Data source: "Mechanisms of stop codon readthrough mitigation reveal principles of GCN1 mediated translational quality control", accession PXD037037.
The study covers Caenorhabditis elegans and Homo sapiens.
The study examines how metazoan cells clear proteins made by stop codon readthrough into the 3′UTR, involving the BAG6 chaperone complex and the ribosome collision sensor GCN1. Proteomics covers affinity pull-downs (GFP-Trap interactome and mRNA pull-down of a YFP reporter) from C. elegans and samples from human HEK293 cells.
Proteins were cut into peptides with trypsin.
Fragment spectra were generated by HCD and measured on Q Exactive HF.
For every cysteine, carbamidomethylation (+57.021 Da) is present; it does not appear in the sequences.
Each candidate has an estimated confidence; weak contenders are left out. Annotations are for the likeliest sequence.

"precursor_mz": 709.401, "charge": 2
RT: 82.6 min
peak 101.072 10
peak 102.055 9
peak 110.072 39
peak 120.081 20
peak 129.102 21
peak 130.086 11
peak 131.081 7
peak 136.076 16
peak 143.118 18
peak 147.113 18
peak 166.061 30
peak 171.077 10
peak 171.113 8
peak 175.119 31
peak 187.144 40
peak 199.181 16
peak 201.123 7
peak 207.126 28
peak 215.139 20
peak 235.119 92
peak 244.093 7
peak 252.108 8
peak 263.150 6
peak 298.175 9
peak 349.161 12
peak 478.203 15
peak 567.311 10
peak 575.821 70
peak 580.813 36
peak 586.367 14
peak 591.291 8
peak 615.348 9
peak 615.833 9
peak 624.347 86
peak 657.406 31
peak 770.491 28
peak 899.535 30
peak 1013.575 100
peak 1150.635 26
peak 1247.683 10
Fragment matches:
mz,ion
175.119,y1
586.367,y5
657.406,y6
770.491,y7
899.535,y8
1013.575,y9
1150.635,y10
575.821,y10(2+)
1247.683,y11
624.347,y11(2+)
171.113,b2
567.311,y10-17(2+)
615.833,y11-17(2+)
143.118,a2
207.126,int. PH-28
235.119,int. PH
244.093,int. NE
252.108,int. HN
349.161,int. PHN
478.203,int. PHNE
591.291,int. PHNEI
101.072,imm(Q)
102.055,imm(E)
110.072,imm(H)
Candidate peptides:
1. GLPHNEIAAQIVR (prob. 0.99)
Elemental formula: C62H104N20O18
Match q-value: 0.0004
Neutral mass: 1416.787 Da
Order taken from the database: G1-L2, A9-V12